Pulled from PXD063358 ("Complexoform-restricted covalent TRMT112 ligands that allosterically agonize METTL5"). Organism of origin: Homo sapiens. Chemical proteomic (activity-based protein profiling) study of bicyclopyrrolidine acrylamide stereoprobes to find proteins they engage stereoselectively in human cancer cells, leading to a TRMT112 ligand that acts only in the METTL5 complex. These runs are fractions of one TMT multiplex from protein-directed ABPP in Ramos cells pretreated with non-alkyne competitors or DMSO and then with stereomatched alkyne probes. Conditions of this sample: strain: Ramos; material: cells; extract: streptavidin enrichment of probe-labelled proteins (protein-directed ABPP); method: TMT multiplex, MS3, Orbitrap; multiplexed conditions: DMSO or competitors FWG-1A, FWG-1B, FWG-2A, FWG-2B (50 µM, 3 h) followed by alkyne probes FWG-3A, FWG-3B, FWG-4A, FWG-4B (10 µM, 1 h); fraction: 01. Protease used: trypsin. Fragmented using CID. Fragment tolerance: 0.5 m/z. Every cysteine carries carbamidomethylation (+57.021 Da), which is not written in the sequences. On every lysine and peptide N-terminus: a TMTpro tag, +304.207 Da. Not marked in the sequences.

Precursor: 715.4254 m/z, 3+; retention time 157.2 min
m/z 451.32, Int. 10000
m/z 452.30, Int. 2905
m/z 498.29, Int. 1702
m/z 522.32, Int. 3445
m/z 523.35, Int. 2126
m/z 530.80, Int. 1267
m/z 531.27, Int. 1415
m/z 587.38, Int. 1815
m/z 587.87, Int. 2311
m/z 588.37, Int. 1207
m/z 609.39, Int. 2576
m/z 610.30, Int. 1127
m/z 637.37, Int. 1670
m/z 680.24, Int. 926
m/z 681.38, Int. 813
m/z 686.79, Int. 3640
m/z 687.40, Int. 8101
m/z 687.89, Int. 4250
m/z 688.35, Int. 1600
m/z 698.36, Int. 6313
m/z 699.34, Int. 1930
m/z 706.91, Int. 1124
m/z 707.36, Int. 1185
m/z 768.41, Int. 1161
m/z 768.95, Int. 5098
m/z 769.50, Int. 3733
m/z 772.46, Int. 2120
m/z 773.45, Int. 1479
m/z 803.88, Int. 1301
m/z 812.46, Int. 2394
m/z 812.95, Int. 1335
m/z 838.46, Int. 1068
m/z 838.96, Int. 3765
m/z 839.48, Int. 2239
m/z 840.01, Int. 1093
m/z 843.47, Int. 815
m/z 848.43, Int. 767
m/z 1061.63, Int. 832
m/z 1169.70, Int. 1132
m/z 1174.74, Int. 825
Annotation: 451.32 = y1 +K | 522.32 = y2 +A | 609.39 = y3 +S | 772.46 = y4 +Y | 843.47 = y5 +A | 531.27 = b7++ | 587.38 = b8++ +I | 687.40 = b10++ +QA | 768.41 = b11++ +Y | 838.46 = b13-H2O++ | 452.30 = y1 iso1 | 610.30 = y3 iso1
Proposed peptide: LVADMLLIQAYSAK
Confidence in the match: strong
Modified residues: only the fixed ones
Elemental formula: C86[13C]14H168N18[15N]4O26S
Mass error: -1.3 ppm
Matched intensity: 39%
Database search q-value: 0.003
Observed mass: 2143.254 Da
Order not fixed by the main ion series: L1-L7